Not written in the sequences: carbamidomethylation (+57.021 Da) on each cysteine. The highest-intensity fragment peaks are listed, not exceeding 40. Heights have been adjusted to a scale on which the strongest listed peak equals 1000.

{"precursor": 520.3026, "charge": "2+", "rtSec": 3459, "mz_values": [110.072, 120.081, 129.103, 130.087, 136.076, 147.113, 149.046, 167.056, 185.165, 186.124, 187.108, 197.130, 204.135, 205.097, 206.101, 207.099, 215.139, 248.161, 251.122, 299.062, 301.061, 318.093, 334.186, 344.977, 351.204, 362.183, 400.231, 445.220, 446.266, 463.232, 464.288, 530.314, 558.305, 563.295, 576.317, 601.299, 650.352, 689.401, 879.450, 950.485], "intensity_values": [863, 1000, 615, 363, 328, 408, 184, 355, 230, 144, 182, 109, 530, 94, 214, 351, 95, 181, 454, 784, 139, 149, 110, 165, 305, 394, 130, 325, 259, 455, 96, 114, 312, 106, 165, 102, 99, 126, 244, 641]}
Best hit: [Gln->pyro-Glu]-QIHTILFGK - 0.99
Modified residues: cyclisation to pyroglutamate on the N-terminus
Mass error: +4.3 ppm
Intensity explained: 56%
Backbone bonds with an ion: 6 of 8
Precursor neutral mass: 1038.591 Da
Order not fixed by the main ion series: Q1-H3
Fragment ions: 147.113: y(1), 204.135: y(2), 351.204: y(3), 464.288: y(4), 362.183: b(3), 463.232: b(4), 576.317: b(5), 689.401: b(6), 129.103: y(1)-H2O, 130.087: y(1)-NH3, 186.124: y(2)-H2O, 187.108: y(2)-NH3, 445.220: b(4)-H2O, 558.305: b(5)-H2O, 197.130: a(2), 334.186: a(3), 205.097: FG internal, 215.139: TI internal, 110.072: imm. H, 120.081: imm. F

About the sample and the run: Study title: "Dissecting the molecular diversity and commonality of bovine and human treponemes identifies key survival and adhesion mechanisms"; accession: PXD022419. Conditions of this sample: organism: Treponema sp. T19; material: cell pellet. The enzyme used for digestion was trypsin. Source instrument: Q Exactive.